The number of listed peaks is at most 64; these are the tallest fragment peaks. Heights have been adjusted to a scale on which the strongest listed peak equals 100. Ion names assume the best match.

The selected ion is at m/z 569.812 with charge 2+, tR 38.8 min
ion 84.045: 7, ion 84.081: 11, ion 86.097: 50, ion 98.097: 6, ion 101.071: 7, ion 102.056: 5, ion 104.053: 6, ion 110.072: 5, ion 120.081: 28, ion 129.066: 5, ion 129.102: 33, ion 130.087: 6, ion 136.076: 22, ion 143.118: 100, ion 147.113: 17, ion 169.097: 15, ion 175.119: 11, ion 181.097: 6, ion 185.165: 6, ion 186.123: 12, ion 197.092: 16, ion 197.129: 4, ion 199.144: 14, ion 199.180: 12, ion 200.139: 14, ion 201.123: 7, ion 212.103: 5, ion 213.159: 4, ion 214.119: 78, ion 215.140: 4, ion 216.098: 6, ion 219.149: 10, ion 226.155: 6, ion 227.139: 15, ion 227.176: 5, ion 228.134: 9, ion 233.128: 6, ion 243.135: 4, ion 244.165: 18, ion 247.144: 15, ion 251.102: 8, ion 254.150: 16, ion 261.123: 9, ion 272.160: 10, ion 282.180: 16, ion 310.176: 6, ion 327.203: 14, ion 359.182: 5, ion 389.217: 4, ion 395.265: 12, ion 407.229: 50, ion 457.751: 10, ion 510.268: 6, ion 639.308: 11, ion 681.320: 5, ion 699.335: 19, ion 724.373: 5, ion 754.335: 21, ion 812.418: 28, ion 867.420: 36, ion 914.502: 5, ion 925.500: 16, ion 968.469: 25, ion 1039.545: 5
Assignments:
* 84.045 = Imm-E-H2O
* 84.081 = Imm-K-NH3
* 86.097 = Imm-L/I
* 102.056 = Imm-E
* 129.102 = y1-H2O
* 130.087 = y1-NH3
* 136.076 = Imm-Y
* 147.113 = y1
* 186.123 = a2
* 197.092 = b2-NH3
* 214.119 = b2
* 310.176 = y2
* 327.203 = b3
* 389.217 = y3-H2O
* 407.229 = y3
* 681.320 = y5-H2O
* 699.335 = y5
* 812.418 = y6
* 925.500 = y7
* 1039.545 = y8
Peptide: VNIIEYPYK
Reliability: confident, 99%
Close rivals: none
PTMs: none; Theoretical neutral mass: 1137.6070 Da; Explained intensity: 42%; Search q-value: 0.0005; From protein: non-specific serine/threonine protein kinase (PSYICH_LOCUS4557, A0A9P0CR31); Neutral mass: 1137.609 Da

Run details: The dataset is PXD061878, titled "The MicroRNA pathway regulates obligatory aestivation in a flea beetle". Sample organism: Psylliodes chrysocephalus. Experimental condition: material: whole body, adult females (pool of 4). Cleaved with trypsin. Acquisition: HCD on Q Exactive.